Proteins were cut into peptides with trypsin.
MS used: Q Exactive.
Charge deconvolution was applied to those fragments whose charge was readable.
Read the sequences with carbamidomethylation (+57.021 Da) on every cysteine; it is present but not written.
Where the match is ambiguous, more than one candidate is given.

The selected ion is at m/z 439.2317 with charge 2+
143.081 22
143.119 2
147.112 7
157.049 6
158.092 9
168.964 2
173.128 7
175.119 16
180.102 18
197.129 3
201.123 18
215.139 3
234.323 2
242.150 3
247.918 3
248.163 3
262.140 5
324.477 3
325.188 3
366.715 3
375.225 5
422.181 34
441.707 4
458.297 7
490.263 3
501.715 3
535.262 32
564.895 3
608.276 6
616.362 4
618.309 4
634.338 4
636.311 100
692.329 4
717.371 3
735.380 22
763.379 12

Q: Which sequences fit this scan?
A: AAVTISCR
Posterior probability: 99%

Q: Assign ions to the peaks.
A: 175.119 (y1) | 422.181 (y3) | 535.262 (y4) | 636.311 (y5) | 735.380 (y6) | 143.081 (b2) | 242.150 (b3) | 158.092 (y1-NH3) | 717.371 (y6-H2O) | 325.188 (b4-H2O) | 173.128 (int VT-CO) | 197.129 (int TI-H2O) | 201.123 (int VT) | 215.139 (int TI)

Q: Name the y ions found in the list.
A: y1, y3, y4, y5 and y6.

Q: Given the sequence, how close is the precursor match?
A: Against the calculated m/z of 439.2316, the error is +0.1 ppm.

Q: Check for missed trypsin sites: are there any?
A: No.